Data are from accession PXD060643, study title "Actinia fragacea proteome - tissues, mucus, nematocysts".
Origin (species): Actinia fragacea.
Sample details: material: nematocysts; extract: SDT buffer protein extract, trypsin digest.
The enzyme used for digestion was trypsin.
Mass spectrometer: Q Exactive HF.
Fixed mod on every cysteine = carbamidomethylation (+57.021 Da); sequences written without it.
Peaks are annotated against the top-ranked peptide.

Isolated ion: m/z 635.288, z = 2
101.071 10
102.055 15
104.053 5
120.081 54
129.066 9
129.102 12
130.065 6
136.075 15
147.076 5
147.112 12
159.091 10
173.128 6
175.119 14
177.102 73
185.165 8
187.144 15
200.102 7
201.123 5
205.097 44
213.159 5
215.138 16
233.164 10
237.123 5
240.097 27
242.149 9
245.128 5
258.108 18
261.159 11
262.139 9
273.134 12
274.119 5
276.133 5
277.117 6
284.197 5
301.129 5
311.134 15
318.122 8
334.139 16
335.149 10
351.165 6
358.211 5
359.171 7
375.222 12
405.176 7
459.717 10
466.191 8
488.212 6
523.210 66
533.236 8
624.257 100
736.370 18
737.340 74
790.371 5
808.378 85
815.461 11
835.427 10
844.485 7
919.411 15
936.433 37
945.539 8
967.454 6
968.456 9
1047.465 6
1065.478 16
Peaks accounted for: y5 = 624.257; y7 = 808.378; y6 = 737.340; a2 = 177.102; y4 = 523.210; Imm-F = 120.081; b2 = 205.097; y8 = 936.433; int. EQ-H2O = 240.097; int. EQ = 258.108; y9 = 1065.478; b3 = 334.139; int. LT = 215.138; Imm-E = 102.055; y8-NH3 = 919.411; int. LT-CO = 187.144; y1 = 175.119; Imm-Q = 101.071; y8-H2O++ = 459.717; y2 = 335.149; b5 = 533.236; y3 = 466.191; y2-NH3 = 318.122; int. QA = 200.102; int. FEQ = 405.176; y9-H2O = 1047.465; int. FE = 277.117; Imm-M = 104.053; y7-H2O = 790.371
Sequences that fit: {"GFEQALTGMCR": "99%"}
PTMs: only the fixed ones
Monoisotopic mass: 1268.5642 Da
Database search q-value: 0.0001
Measured neutral mass: 1268.561 Da